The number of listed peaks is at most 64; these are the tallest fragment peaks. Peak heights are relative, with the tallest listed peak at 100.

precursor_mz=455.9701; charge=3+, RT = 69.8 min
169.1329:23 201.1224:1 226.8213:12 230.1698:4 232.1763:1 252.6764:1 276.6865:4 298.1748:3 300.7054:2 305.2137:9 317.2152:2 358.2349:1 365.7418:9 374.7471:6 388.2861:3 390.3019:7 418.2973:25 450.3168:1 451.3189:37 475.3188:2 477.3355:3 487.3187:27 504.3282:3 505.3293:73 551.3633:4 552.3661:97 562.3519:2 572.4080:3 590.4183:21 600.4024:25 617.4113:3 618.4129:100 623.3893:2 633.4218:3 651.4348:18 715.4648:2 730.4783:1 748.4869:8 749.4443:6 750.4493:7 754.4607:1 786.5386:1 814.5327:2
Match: (+304.21)-ISLPVTK(+304.21)
Est. probability: 0.99
Chemical formula: C51[13C]14H114N10[15N]4O16
Calculated monoisotopic mass: 1364.8888 Da
Intensity explained: 86%
Bonds covered: 6 of 6
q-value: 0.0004
Organism: Bdellovibrio bacteriovorus
Residues whose order the peaks leave open: none
Fragment ions:
ion	m/z
b3	618.4129
y2	552.3661
b2	505.3293
y1	451.3189
b2-H2O	487.3187
b1	418.2973
b3-H2O	600.4024
a3	590.4183
y3	651.4348
whole tag	305.2137
y4-H2O^2	365.7418
y4	748.4869
a1	390.3019
y4^2	374.7471
y2^2	276.6865
y3-H2O	633.4218
SLP internal	298.1748
a2	477.3355
y3-H2O^2	317.2152
b4	715.4648
b5	814.5327
y4-H2O	730.4783
a5	786.5386
SL internal	201.1224

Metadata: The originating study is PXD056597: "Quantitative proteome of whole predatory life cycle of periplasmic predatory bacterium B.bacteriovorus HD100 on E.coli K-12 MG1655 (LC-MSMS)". Species of origin: Bdellovibrio bacteriovorus HD100. Recorded for this sample: strain: HD100 and K-12 MG1655; material: cell pellet; genotype: wild type; medium: Ca/HEPES buffer. Peptides were produced with trypsin as the protease. These spectra were measured on Orbitrap Fusion Lumos.